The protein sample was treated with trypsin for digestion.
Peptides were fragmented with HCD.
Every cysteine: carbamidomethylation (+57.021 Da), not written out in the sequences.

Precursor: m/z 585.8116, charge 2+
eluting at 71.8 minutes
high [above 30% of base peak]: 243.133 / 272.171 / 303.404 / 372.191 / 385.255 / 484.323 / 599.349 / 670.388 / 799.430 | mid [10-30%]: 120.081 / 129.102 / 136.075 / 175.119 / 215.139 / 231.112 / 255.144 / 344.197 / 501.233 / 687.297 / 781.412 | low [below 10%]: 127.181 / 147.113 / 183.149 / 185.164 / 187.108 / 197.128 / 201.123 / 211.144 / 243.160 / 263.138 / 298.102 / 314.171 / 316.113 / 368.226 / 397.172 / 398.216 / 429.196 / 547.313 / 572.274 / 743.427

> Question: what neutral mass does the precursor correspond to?
By the relation M = (m/z − 1.00728) × 2, M is 1169.609 Da.

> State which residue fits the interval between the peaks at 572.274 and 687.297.
The spacing of 115.023 matches aspartate (D), whose residue mass is 115.027.

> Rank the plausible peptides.
[Gln->pyro-Glu]-QFLEADVLPR (near certain, 99%)

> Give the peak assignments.
175.119 y1+ +R, 272.171 y2+ +P, 385.255 y3+ +L, 484.323 y4+ +V, 599.349 y5+ +D, 670.388 y6+ +A, 799.430 y7+ +E, 372.191 b3+ +[Gln->pyro-Glu]-QFL, 501.233 b4+ +E, 572.274 b5+ +A, 687.297 b6+ +D, 255.144 y2-NH3+, 368.226 y3-NH3+, 781.412 y7-H2O+, 231.112 a2+, 344.197 a3+, 183.149 internal LP-CO, 211.144 internal LP, 215.139 internal LE-CO, 243.133 internal LE, 298.102 internal EAD-H2O, 314.171 internal LEA, 316.113 internal EAD, 429.196 internal LEAD, 120.081 F immonium

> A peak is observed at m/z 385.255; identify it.
The ion y3+ accounts for m/z 385.255: the last 3 residues (LPR), charge 1+.

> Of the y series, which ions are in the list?
y1, y2, y3, y4, y5, y6 and y7.

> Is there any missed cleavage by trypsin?
Missed cleavages: none.

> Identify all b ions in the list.
b3, b4, b5 and b6.